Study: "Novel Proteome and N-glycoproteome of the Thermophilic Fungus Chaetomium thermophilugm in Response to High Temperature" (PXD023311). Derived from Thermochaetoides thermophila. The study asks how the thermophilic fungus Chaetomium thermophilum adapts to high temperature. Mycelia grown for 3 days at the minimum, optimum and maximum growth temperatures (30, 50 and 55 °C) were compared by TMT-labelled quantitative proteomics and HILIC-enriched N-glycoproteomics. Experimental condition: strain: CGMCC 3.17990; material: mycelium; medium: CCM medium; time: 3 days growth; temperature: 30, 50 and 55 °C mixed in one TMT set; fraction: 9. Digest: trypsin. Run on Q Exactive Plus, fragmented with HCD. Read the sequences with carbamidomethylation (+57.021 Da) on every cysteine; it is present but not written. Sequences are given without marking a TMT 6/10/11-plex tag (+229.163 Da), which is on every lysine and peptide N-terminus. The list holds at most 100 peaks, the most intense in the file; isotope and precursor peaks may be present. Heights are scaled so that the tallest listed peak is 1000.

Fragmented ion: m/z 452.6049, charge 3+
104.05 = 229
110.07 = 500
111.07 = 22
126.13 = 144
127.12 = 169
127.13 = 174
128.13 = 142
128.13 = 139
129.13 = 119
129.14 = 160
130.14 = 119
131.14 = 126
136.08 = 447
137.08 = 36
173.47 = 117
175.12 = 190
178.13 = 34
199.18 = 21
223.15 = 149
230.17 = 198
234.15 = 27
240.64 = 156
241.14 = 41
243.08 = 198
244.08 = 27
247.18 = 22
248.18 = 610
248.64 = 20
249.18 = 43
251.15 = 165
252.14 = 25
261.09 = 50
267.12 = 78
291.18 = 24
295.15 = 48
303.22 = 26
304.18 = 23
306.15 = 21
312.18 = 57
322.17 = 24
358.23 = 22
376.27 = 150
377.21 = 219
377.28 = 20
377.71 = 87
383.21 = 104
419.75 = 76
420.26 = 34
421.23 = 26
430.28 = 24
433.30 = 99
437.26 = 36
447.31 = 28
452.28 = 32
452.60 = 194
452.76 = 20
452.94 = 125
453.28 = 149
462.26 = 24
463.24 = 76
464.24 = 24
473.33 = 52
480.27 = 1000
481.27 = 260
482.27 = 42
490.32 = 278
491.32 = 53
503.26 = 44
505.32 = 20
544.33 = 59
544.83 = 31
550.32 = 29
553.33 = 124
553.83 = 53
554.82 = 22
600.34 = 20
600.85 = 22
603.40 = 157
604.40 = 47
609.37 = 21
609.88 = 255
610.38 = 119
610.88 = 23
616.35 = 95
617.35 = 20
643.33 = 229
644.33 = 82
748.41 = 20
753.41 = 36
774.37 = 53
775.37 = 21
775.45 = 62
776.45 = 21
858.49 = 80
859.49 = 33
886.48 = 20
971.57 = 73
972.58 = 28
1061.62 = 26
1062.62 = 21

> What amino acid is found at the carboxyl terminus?
Lysine, K.

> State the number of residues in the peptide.
Residues: 9.

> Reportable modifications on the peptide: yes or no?
No modification to report.

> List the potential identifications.
1. HLTGDLGGK - 99%

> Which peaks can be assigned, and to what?
376.27 (y1), 433.30 (y2), 490.32 (y3), 603.40 (y4), 775.45 (y6), 291.18 (b3²⁺), 753.41 (b5), 377.21 (b5²⁺), 462.26 (b7²⁺), 858.49 (y7-H2O), 971.57 (y8-H2O), 452.60 (precursor³⁺), 110.07 (H immonium), 230.17 (intact tag), 126.13 (tag reporter), 127.12 (tag reporter), 127.13 (tag reporter), 128.13 (tag reporter), 128.13 (tag reporter), 129.13 (tag reporter), 129.14 (tag reporter), 130.14 (tag reporter), 131.14 (tag reporter), 111.07 (H immonium 13C), 377.28 (y1 13C), 377.71 (b5²⁺ 13C), 452.94 (precursor³⁺ 13C), 453.28 (precursor³⁺ 13C2), 491.32 (y3 13C), 604.40 (y4 13C), 776.45 (y6 13C), 859.49 (y7-H2O 13C), 972.58 (y8-H2O 13C)